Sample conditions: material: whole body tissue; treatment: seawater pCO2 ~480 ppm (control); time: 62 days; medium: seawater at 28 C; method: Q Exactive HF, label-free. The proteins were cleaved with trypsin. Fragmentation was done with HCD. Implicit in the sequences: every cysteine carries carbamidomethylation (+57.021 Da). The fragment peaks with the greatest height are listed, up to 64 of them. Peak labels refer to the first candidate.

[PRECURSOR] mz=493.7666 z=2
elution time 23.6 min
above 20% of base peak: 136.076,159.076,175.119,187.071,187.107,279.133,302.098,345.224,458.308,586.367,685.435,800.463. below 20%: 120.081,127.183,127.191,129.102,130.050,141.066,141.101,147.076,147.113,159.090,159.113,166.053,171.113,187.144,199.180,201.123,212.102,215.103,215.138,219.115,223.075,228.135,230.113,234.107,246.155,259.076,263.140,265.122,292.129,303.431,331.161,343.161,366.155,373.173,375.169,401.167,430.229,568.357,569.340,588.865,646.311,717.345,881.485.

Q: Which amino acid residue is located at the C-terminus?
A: Arginine, R.

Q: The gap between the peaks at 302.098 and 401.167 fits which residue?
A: Subtraction gives 99.069, which matches the residue mass of valine (V) (99.068).

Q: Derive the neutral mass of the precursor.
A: 985.519 Da, where the mass equals 2 times (m/z − 1.00728).

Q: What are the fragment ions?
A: y1 +R at 175.119, y2 +A at 246.155, y3 +V at 345.224, y4 +I at 458.308, y5 +Q at 586.367, y6 +V at 685.435, y7 +D at 800.463, b2 +DA at 187.071, b3 +D at 302.098, b4 +V at 401.167, y5-17 at 569.340, a2 at 159.076, a4 at 373.173, internal VA at 171.113, internal DV-28 at 187.107, internal DV at 215.103, internal VQ at 228.135, internal DVQ at 343.161

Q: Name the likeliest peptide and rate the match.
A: DADVQIVAR, probability 0.99